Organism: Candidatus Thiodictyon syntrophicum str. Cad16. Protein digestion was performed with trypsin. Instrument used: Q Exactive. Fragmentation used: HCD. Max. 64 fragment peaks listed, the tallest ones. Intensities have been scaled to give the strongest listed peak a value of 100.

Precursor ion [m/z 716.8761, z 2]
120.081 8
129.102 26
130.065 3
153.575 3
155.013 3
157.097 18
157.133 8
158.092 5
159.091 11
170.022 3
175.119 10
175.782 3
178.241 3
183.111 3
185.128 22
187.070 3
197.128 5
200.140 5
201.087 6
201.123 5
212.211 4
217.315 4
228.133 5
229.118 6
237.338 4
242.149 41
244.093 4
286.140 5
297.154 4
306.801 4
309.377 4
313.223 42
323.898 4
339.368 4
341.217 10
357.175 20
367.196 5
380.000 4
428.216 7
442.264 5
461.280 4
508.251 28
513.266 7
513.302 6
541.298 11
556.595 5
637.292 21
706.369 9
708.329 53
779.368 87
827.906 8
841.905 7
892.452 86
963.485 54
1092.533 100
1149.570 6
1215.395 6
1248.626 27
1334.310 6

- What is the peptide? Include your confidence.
  LAGVEAIAAEGFER 0.99

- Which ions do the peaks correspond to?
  {"120.081": "imm(F)", "129.102": "internal GV-CO", "157.097": "internal GV", "157.133": "a2", "158.092": "y1-NH3", "175.119": "y1", "185.128": "b2", "187.070": "internal EG", "201.087": "internal EA", "201.123": "internal VE-CO", "228.133": "internal AGV", "229.118": "internal VE", "242.149": "b3", "286.140": "internal GVE", "313.223": "a4", "341.217": "b4", "357.175": "internal AGVE", "508.251": "y4", "513.302": "a6", "541.298": "b6", "637.292": "y5", "708.329": "y6", "779.368": "y7", "892.452": "y8", "963.485": "y9", "1092.533": "y10", "1248.626": "y12"}

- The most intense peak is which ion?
  That's y10 at m/z 1092.533, in other words the last 10 residues (EAIAAEGFER), charge 1+.